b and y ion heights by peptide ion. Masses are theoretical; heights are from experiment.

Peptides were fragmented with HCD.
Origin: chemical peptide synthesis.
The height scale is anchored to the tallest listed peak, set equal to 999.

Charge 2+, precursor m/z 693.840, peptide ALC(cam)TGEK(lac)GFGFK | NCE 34
147.113 272 y1
185.128 433 b2
294.181 155 y2
351.203 453 y3
416.697 17 b7++
471.240 21 y8++
498.271 232 y4
521.764 22 y9++
555.293 750 y5
755.409 588 y6
884.451 170 y7
941.473 999 y8
1042.520 914 y9

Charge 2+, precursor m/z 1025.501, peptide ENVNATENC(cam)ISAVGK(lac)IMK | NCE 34
147.113 276 y1
244.093 932 b2
278.153 377 y2
343.161 197 b3
391.237 260 y3
457.204 78 b4
528.241 161 b5
591.353 170 y4
648.375 999 y5
747.443 303 y6
818.480 152 y7
905.512 694 y8
1018.597 143 y9

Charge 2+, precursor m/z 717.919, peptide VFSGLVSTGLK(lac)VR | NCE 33
175.119 118 y1
247.144 194 b2
274.187 46 y2
334.176 49 b3
391.198 45 b4
474.303 61 y3
504.282 101 b5
587.388 42 y4
603.350 15 b6
644.409 224 y5
745.457 225 y6
832.489 999 y7
931.557 714 y8
1044.641 105 y9
1101.663 217 y10
1188.695 593 y11
1335.763 25 y12

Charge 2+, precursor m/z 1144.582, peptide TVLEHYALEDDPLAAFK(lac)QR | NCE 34
175.119 241 y1
201.123 183 b2
303.178 34 y2
314.207 78 b3
443.250 61 b4
503.294 62 y3
580.309 229 b5
650.362 119 y4
721.399 92 y5
743.372 170 b6
792.436 39 y6
814.409 133 b7
927.493 49 b8
1002.573 999 y8
1056.536 49 b9
1117.600 202 y9
1232.627 125 y10
1286.590 73 b11
1361.670 195 y11
1474.754 170 y12
1545.791 276 y13
1708.854 133 y14
1845.913 53 y15

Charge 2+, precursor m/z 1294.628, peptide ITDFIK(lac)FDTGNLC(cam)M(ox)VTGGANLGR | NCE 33
175.119 219 y1
215.139 237 b2
232.140 418 y2
330.166 737 b3
345.224 247 y3
459.267 387 y4
477.234 952 b4
530.305 121 y5
587.326 268 y6
590.318 190 b5
644.347 868 y7
745.395 999 y8
790.435 137 b6
844.464 439 y9
872.900 25 b14++
937.503 35 b7
991.499 194 y10
1435.678 111 y14
1437.726 46 b12

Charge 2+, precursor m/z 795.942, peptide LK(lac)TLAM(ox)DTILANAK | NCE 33
147.113 306 y1
218.150 150 y2
314.207 999 b2
332.193 338 y3
403.230 496 y4
415.255 730 b3
516.314 424 y5
629.398 88 y6
730.446 150 y7
845.473 282 y8
992.508 303 y9
1063.545 480 y10
1176.629 240 y11
1277.677 521 y12

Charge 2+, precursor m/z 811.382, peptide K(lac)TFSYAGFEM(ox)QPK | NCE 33
147.113 233 y1
244.166 528 y2
302.171 946 b2
372.224 140 y3
449.239 516 b3
519.260 348 y4
536.271 139 b4
552.256 43 b9++
648.302 242 y5
699.335 24 b5
770.372 34 b6
795.371 154 y6
852.392 932 y7
923.429 999 y8
1086.492 522 y9
1173.525 559 y10
1320.593 562 y11
1421.641 146 y12

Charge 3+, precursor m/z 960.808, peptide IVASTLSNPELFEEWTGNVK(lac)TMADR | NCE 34
175.119 387 y1
213.160 286 b2
284.197 115 b3
290.146 111 y2
361.183 198 y3
371.229 50 b4
446.731 15 y7++
472.277 79 b5
492.223 183 y4
585.361 61 b6
593.271 410 y5
672.393 13 b7
786.436 99 b8
793.387 556 y6
892.456 186 y7
1006.499 202 y8
1012.531 94 b10
1063.520 999 y9
1125.615 65 b11
1148.531 38 y19++
1164.568 660 y10
1334.632 43 y23++
1350.647 301 y11
1401.726 18 b13
1479.690 184 y12
1530.769 26 b14
1608.732 103 y13
1755.801 75 y14

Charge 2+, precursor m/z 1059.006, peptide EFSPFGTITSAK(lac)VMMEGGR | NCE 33
175.119 64 y1
232.140 27 y2
277.118 64 b2
289.162 241 y3
364.150 28 b3
418.204 112 y4
461.203 13 b4
549.245 160 y5
608.271 7 b5
665.293 10 b6
680.285 298 y6
766.341 18 b7
779.354 234 y7
877.434 49 y16++
879.425 9 b8
920.950 7 y17++
979.470 250 y8
980.472 97 b9
1050.507 263 y9
1137.539 479 y10
1138.542 231 b11
1238.587 999 y11
1351.671 393 y12
1452.719 203 y13
1509.740 377 y14
1656.808 124 y15
1753.861 89 y16
1840.893 11 y17

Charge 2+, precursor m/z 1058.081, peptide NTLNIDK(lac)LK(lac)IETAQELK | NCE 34
147.113 358 y1
216.098 999 b2
260.197 343 y2
329.182 784 b3
389.239 259 y3
443.225 567 b4
517.298 200 y4
556.309 287 b5
588.335 281 y5
689.383 537 y6
818.425 600 y7
931.509 460 y8
1131.626 655 y9
1244.710 315 y10
1444.826 183 y11
1559.853 199 y12

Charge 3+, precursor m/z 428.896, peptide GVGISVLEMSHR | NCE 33
157.097 320 b2
175.119 415 y1
214.119 96 b3
265.629 8 y4++
312.178 66 y2
330.150 10 y5++
386.692 107 y6++
399.210 209 y3
436.226 32 y7++
479.742 56 y8++
530.250 515 y4
564.795 19 y10++
659.293 742 y5
772.377 999 y6
871.445 200 y7
958.477 549 y8